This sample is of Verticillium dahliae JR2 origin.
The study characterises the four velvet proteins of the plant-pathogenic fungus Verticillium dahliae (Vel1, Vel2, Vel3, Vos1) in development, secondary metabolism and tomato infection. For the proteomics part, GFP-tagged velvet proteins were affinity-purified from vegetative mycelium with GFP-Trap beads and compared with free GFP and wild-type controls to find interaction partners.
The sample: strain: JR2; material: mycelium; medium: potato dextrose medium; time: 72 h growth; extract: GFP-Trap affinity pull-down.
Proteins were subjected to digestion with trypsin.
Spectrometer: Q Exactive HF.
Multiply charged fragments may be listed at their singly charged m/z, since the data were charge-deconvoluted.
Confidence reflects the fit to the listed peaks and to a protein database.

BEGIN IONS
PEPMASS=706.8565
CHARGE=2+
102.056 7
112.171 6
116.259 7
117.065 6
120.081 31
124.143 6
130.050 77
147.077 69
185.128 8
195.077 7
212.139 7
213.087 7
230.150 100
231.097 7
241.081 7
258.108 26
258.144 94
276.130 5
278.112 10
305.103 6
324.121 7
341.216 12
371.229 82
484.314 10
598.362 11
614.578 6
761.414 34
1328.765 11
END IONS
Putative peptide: [Carbamidomethyl]-SILLNYFQTEQ [fair]
Precursor neutral mass: 1411.698 Da
Fragment annotation: Imm-E = 102.06, a1 = 117.07, Imm-F = 120.08, y1-17 = 130.05, y1 = 147.08, int TE-18 = 213.09, a2 = 230.15, int TE = 231.10, y2-18 = 258.11, b2 = 258.14, int NY = 278.11, int LLN = 341.22, b3 = 371.23, b4 = 484.31, b5 = 598.36, b6 = 761.41